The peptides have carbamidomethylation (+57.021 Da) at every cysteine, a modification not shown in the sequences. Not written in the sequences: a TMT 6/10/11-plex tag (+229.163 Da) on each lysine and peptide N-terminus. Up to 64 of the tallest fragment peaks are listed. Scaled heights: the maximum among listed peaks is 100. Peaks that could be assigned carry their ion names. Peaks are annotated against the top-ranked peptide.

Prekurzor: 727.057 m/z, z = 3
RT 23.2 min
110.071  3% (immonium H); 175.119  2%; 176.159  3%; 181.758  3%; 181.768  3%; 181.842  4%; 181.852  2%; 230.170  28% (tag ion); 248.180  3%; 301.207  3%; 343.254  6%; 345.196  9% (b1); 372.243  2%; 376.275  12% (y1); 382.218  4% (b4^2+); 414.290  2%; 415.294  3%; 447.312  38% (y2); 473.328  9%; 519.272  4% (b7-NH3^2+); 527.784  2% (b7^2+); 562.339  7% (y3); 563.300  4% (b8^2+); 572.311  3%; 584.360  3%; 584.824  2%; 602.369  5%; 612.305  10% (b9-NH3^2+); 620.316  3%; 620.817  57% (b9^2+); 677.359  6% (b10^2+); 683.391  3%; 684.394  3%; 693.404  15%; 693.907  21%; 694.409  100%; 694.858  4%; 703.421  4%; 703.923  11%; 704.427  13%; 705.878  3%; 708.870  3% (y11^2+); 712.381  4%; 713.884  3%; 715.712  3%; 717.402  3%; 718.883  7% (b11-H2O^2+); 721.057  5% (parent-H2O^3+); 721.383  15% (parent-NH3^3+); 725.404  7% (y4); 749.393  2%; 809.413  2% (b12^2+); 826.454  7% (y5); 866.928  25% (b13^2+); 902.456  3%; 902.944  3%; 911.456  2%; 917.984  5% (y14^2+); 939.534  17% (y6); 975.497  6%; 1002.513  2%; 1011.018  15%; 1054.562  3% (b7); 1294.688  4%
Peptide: DVYRPGHADITYDAK
Match confidence: confident, 99%
PTMs: only the fixed ones | Formula: C92[13C]8H153N23[15N]2O29 | Share of listed intensity explained: 49% | Cleavages seen: 10 of 14 | Protein match: Chorismate synthase (aroC, A0ABX6NEE7) | Protein positions: 101-115 | Organism: Oceanidesulfovibrio marinus | Order taken from the database: V2-R4, P5-H7

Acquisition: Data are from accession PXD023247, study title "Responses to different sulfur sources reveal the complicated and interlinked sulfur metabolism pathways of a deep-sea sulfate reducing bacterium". Organism of origin: Oceanidesulfovibrio marinus. Sample details: run type: fraction series; strain: CS1; material: cells. Protein cleavage by trypsin. Mass spectrometer: Q Exactive Plus. Fragmentation method: HCD.